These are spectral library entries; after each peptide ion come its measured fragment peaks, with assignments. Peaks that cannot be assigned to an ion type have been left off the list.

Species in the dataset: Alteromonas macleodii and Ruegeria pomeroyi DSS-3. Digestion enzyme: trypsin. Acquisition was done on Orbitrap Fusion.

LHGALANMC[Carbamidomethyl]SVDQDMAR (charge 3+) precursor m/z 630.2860
158.092 9 y1-NH3
159.113 11 int(SV-CO)
175.119 55 y1
187.108 13 int(SV)
223.154 7 a2
242.148 7 int(GAL)
244.092 23 int(DQ)
246.156 26 y2
251.150 30 b2
308.170 12 b3
343.158 7 int(VDQ)
359.118 12 int(DQD)
377.196 41 y3
379.208 20 b4
492.220 20 y4
492.290 21 b5
535.331 7 a6
563.329 29 b6
603.253 17 y5-NH3
620.280 54 y5
649.380 8 a7
677.372 87 b7
718.279 6 y6-NH3
735.307 100 y6
808.413 26 b8
834.376 38 y7
921.407 78 y8
1081.438 31 y9
Confidence: secure, 99%